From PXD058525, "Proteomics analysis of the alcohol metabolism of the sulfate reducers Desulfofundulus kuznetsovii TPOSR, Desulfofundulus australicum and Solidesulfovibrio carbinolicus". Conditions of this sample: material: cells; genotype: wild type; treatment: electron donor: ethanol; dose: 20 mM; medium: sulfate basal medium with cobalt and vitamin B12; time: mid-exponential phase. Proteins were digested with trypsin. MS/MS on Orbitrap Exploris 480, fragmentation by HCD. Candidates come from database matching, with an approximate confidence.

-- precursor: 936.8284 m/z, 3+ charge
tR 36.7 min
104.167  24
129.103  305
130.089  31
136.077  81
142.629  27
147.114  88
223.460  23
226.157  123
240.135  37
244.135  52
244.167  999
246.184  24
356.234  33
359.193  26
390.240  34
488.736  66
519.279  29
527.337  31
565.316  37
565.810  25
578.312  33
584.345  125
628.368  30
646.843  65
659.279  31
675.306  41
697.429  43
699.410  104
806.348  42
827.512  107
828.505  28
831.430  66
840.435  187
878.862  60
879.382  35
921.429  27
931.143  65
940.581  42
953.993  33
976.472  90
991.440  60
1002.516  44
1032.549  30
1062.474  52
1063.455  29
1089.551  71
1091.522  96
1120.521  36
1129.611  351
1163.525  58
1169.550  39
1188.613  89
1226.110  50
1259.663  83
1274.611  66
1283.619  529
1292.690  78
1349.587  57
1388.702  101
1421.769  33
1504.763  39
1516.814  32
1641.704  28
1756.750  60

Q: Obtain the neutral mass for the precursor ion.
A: By the relation M = (m/z − 1.00728) × 3, M is 2807.463 Da.

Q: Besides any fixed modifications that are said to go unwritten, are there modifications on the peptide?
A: Yes. Present: cyclisation to pyroglutamate on the N-terminus.

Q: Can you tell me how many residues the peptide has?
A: 25 amino acid residues.

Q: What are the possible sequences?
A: [Gln->pyro-Glu]-QVRPNPWDIVAEKYPEGTILEGSVK
Probability correct: 0.99

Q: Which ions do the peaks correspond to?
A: {"1129.611": "y11", "129.103": "y1-H2O", "840.435": "b14++", "1388.702": "b12", "976.472": "b8", "1188.613": "b10", "147.114": "y1", "1259.663": "b11", "136.077": "immonium Y", "1292.690": "y12", "1089.551": "b9", "488.736": "b8++", "831.430": "b14-H2O++", "931.143": "precursor-NH3+++", "646.843": "y12++", "565.316": "y11++", "390.240": "y4", "578.312": "b5", "1516.814": "b13", "130.089": "y1-NH3", "1032.549": "y10", "519.279": "y5", "246.184": "y2"}

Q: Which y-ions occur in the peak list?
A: y1, y2, y4, y5, y10, y11 and y12.

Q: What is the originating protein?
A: Small ribosomal subunit protein bS1 (C3Y92_01540, A0A4P6HG13, Solidesulfovibrio carbinolicus), residues 364 to 388.

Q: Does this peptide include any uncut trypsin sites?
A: The chain stayed uncut after K13, which makes 1.

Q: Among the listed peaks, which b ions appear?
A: b5, b8, b9, b10, b11, b12, b13 and b14.